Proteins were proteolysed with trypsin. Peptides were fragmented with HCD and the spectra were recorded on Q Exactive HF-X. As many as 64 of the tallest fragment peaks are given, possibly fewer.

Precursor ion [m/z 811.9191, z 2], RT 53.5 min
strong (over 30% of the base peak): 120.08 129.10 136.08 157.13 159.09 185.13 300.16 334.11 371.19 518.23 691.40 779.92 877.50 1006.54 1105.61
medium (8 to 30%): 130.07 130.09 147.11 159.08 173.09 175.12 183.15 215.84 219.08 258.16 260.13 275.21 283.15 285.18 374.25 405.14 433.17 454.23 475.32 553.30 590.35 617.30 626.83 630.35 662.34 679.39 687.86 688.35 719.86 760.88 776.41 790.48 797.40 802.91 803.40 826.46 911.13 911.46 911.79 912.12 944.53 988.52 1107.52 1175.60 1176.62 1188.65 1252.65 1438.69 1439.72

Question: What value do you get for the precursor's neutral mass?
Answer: 1621.824 Da, calculated as (m/z − 1.00728) × 2.

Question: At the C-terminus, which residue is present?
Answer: Lysine, K.

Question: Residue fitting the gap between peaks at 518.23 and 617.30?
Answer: The observed gap, 99.07, agrees with the residue mass of valine (V), 99.07.

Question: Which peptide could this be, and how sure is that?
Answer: ALDAM(ox)VESVTDSLKK
Confidence in the match: confident
Also possible: none close

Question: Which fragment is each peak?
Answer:
y1-H2O 129.10
y1-NH3 130.09
y1 147.11
a2 157.13
b2 185.13
int. AM(ox) 219.08
y2 275.21
b3 300.16
int. DAM(ox) 334.11
b4 371.19
int. DAM(ox)V 433.17
b5-CH4SO 454.23
y4 475.32
b5 518.23
y10++ 553.30
y5 590.35
b6 617.30
y11++ 626.83
y12++ 662.34
y13-CH4SO++ 687.86
y6 691.40
y13++ 719.86
y14++ 776.41
precursor-CH4SO++ 779.92
y7 790.48
precursor-H2O++ 802.91
y8 877.50
y9-H2O 988.52
y9 1006.54
y10 1105.61
y11-CH4SO 1188.65
y11 1252.65

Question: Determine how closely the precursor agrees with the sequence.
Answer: The calculated m/z equals 811.9189; accordingly, the error equals +0.2 ppm.

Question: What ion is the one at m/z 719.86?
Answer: m/z 719.86, ion y13++, the last 13 residues (DAMVESVTDSLKK), charge 2+.

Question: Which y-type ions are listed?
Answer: y1, y2, y4, y5, y6, y7, y8, y9, y10, y11, y12, y13 and y14.

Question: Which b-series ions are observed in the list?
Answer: b2, b3, b4, b5 and b6.